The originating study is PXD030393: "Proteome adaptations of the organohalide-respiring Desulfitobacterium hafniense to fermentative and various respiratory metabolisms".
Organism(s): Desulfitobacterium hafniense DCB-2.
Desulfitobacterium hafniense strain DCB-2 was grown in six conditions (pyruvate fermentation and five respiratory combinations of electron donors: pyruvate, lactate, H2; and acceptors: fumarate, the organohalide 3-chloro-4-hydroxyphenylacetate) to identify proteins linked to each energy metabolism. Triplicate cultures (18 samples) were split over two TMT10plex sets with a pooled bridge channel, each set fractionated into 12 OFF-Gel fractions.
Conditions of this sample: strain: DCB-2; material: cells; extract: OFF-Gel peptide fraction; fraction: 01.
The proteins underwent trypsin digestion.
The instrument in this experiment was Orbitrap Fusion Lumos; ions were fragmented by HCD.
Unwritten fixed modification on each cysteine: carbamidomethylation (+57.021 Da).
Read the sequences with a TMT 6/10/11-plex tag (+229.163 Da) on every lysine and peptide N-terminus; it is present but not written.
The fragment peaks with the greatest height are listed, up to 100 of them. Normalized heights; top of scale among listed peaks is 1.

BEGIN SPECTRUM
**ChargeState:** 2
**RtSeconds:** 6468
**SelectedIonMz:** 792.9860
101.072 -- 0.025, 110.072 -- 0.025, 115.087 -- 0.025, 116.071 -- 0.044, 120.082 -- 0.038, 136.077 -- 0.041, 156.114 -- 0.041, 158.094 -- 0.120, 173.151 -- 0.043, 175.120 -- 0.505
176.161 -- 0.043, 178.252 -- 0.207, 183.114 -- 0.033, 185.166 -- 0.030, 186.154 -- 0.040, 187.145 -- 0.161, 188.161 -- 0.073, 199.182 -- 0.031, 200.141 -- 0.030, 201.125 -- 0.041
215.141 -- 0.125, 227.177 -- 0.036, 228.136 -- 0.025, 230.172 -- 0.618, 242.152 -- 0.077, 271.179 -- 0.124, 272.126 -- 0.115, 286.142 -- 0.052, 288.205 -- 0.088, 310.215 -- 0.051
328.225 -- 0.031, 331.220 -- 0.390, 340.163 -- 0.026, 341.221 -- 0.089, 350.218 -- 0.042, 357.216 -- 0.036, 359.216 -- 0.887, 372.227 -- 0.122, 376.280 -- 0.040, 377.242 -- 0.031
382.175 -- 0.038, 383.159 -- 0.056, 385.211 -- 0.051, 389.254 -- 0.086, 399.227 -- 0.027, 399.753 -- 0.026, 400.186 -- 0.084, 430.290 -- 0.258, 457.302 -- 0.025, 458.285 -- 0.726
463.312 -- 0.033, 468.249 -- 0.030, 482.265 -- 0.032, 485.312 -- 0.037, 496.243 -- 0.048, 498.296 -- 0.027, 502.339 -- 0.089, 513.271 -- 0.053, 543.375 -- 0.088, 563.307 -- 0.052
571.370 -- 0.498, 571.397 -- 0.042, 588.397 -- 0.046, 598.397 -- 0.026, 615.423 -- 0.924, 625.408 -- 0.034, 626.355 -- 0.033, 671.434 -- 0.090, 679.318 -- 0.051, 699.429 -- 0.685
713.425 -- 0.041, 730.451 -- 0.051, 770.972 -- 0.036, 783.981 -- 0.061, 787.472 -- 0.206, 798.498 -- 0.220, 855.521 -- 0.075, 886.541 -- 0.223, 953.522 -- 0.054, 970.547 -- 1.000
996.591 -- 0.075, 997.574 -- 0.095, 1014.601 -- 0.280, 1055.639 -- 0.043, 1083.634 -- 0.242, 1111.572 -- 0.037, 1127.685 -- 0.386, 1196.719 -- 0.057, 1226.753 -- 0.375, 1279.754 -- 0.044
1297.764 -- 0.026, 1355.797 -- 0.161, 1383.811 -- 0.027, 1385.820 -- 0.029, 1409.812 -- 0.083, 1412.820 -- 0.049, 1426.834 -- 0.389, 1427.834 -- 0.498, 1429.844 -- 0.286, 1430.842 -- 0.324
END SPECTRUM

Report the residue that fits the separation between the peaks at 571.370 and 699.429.
Spacing 128.059 -> glutamine (Q), residue mass 128.059.

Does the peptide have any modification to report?
No, there is none to report.

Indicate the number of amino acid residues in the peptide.
A total of 12 residues.

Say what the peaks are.
ion	m/z
y1 +R	175.120
y2 +L	288.205
y3 +T	389.254
y4 +I	502.339
y5 +I	615.423
y6 +D	730.451
y7 +G	787.472
y8 +V	886.541
y9 +Q	1014.601
y10 +I	1127.685
y11 +V	1226.753
b1 +E	359.216
b2 +V	458.285
b3 +I	571.370
b4 +Q	699.429
b5 +V	798.498
b6 +G	855.521
b7 +D	970.547
b8 +I	1083.634
b9 +I	1196.719
b10 +T	1297.764
y1-NH3	158.094
y2-NH3	271.179
y3-NH3	372.227
y4-NH3	485.312
y5-NH3	598.397
y6-NH3	713.425
y6-NH3(2+)	357.216
y9-H2O	996.591
y9-NH3	997.574
b7-NH3	953.522
b10-H2O	1279.754
a1	331.220
a2	430.290
a3	543.375
a4	671.434
a8	1055.639
prec-H2O(2+)	783.981
internal IT-CO	187.145
internal II-CO	199.182
internal QV-CO	200.141
internal IT	215.141
internal II	227.177
internal QV	228.136
internal IQ	242.152
internal VGD	272.126
internal GDI	286.142
internal IIT-H2O	310.215
internal IIT	328.225
internal VIQ	341.221
internal VGDI	385.211
internal GDII	399.227
internal QVGD	400.186
Q immonium	101.072
intact tag	230.172

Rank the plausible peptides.
EVIQVGDIITLR
Probability correct: 99%

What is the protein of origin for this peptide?
Peptidase M42 family protein (Dhaf_2768, B8FX73), residues 151 to 162.

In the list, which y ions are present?
y1, y2, y3, y4, y5, y6, y7, y8, y9, y10 and y11.